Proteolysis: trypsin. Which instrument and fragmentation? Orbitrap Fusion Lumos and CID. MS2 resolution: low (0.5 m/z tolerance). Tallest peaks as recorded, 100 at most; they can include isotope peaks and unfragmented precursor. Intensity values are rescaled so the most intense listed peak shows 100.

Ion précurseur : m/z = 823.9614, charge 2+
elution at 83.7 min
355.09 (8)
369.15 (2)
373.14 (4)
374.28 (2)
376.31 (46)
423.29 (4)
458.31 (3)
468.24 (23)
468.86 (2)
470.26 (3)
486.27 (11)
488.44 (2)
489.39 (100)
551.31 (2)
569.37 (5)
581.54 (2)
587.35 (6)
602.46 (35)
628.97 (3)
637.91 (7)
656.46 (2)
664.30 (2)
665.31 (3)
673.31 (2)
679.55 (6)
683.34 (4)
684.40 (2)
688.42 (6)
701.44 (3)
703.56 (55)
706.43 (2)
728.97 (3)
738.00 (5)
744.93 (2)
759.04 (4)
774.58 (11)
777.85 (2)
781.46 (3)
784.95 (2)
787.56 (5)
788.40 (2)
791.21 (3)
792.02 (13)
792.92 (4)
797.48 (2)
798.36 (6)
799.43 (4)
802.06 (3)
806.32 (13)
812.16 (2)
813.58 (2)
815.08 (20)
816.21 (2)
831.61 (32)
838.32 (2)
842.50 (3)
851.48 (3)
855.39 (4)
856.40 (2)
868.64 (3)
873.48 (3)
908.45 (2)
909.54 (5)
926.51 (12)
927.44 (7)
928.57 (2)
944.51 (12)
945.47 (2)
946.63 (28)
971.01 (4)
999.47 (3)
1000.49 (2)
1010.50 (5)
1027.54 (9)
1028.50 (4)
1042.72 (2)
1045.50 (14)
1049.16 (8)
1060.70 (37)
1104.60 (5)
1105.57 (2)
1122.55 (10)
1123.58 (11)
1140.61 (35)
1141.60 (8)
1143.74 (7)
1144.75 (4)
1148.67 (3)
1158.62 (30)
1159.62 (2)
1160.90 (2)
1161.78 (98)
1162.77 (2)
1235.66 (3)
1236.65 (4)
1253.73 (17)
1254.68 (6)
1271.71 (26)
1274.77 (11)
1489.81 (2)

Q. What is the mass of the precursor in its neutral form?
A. Evaluating 2 × (m/z − 1.00728) gives 1645.908 Da.

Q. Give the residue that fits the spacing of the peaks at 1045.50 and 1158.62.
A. Delta = 113.12; match: leucine or isoleucine (L/I) (residue mass 113.08).

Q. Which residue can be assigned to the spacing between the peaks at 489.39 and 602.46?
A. The interval measures 113.07 and matches leucine or isoleucine (L/I), residue mass 113.08.

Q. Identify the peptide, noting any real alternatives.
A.
1. GDVTITNDGATILK[+229.1629] (0.99)

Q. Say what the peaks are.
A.
y2: 489.39
y9: 1161.78
y4: 703.56
y1: 376.31
y8: 1060.70
y3: 602.46
b12-H2O: 1140.61
y6: 831.61
b12: 1158.62
y7: 946.63
b13: 1271.71
b5-H2O: 468.24
prec-H2O++: 815.08
b13-H2O: 1253.73
b11: 1045.50
b10-H2O: 926.51
b10: 944.51
y5: 774.58
y10: 1274.77
b5: 486.27
b11-H2O: 1027.54
y10++: 637.91
y9-H2O: 1143.74
y11++: 688.42
b8-H2O: 798.36
b6: 587.35
b6-H2O: 569.37
y12++: 738.00
b7-H2O: 683.34
b4: 373.14
b9-H2O: 855.39
a5: 458.31
b7: 701.44
b9: 873.48
y8-H2O: 1042.72
y6-H2O: 813.58
y9 isotope: 1162.77
b12 isotope: 1159.62
b10 isotope: 945.47

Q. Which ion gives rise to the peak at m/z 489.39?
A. m/z 489.39 is y2: the last 2 residues (LK), charge 1+.